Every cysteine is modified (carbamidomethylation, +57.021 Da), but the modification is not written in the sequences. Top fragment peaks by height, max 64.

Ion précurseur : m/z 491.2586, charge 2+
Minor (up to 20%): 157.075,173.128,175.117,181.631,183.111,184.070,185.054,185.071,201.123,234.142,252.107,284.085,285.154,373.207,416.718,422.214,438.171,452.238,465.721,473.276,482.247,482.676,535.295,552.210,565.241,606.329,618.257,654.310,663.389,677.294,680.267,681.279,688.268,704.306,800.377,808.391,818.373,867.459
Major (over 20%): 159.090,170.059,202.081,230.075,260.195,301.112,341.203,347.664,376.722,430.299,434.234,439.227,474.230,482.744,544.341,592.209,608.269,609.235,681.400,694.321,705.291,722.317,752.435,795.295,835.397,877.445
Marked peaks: {"260.195": "y2 +LK", "430.299": "y4 +GL", "544.341": "y5 +N", "681.400": "y6 +H", "341.203": "y6^2+", "752.435": "y7 +A", "376.722": "y7^2+", "867.459": "y8 +D", "434.234": "y8^2+", "230.075": "b2 +ND", "301.112": "b3 +A", "438.171": "b4 +H", "552.210": "b5 +N", "609.235": "b6 +G", "722.317": "b7 +L", "835.397": "b8 +L", "284.085": "b3-NH3", "592.209": "b6-NH3", "704.306": "b7-H2O", "705.291": "b7-NH3", "818.373": "b8-NH3", "202.081": "a2", "694.321": "a7", "482.247": "parent-H2O^2+", "482.744": "parent-NH3^2+", "252.107": "int(HN)", "285.154": "int(NGL)", "422.214": "int(HNGL)"}
First choice: NDAHNGLLK
Confidence: 0.99
Calculated monoisotopic mass: 980.5039 Da | Precursor mass error: -1.3 ppm | Bonds covered: 8 of 8 | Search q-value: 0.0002 | Neutral mass: 980.503 Da | Residues whose order the peaks leave open: none

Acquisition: The sample comes from Saccharomyces cerevisiae. Recorded for this sample: strain: BY4741; material: isolated vacuoles; genotype: vps35 deletion; time: stationary phase. Digestion was done with trypsin. Setup: Orbitrap Eclipse, HCD.